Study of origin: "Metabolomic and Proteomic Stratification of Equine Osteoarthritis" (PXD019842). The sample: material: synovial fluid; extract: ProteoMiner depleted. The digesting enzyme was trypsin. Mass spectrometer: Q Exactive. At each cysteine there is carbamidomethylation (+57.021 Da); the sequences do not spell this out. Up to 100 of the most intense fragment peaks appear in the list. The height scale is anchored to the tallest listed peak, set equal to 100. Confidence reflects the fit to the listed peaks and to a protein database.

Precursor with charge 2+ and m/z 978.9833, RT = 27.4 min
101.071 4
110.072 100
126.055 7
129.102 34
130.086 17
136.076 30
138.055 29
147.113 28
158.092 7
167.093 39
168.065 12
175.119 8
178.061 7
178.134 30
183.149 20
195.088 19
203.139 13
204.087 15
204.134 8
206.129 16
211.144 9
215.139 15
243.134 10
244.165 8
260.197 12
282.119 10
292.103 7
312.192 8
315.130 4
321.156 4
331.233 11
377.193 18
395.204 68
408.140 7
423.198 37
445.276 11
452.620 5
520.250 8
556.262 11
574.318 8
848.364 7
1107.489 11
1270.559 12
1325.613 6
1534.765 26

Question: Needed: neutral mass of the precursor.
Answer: Take the m/z, subtract 1.00728, multiply what remains by 2, and you get 1955.952 Da.

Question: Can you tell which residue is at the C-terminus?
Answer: Lysine, i.e. K.

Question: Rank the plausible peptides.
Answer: LDGHPITEDEYLENALK
Confidence: 99%
Alternatives: none close

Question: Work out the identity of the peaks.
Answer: 110.072 = H immonium | 129.102 = y1-H2O | 130.086 = y1-NH3 | 136.076 = Y immonium | 147.113 = y1 | 260.197 = y2 | 312.192 = int(PIT) | 315.130 = int(ENA) | 331.233 = y3 | 395.204 = a4 | 408.140 = int(DEY) | 423.198 = b4 | 445.276 = y4 | 520.250 = b5 | 556.262 = int(PITED) | 574.318 = y5 | 1107.489 = b10 | 1270.559 = b11 | 1534.765 = y13

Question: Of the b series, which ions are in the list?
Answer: b4, b5, b10 and b11.

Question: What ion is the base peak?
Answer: The peak at m/z 110.072 comes from H immonium, that is, the immonium ion of histidine.

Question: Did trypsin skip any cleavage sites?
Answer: The peptide contains none.